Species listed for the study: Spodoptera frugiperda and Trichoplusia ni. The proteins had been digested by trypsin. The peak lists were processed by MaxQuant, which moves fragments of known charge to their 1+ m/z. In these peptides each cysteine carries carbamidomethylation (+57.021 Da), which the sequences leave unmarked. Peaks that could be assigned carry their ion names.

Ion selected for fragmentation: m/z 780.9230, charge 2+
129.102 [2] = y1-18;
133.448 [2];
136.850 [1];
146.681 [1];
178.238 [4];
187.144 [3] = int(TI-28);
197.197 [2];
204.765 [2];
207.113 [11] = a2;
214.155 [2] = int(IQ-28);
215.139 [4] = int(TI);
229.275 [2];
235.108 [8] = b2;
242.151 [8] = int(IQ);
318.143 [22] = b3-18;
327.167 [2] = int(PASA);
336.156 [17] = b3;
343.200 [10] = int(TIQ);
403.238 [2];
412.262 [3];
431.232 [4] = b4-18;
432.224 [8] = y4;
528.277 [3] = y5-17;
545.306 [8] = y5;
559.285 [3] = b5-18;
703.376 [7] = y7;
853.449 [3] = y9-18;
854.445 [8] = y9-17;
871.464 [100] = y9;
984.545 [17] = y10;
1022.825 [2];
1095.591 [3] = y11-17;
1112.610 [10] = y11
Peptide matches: {"SFTIQIPASALNGNK": "99%"}
Elemental formula: C69H113N19O22 | Theoretical neutral mass: 1559.8308 Da | Precursor error: +0.4 ppm | Intensity explained: 92% | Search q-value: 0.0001 | Residues whose order the peaks leave open: S1-F2, P7-A8, S9-A10, N12-K15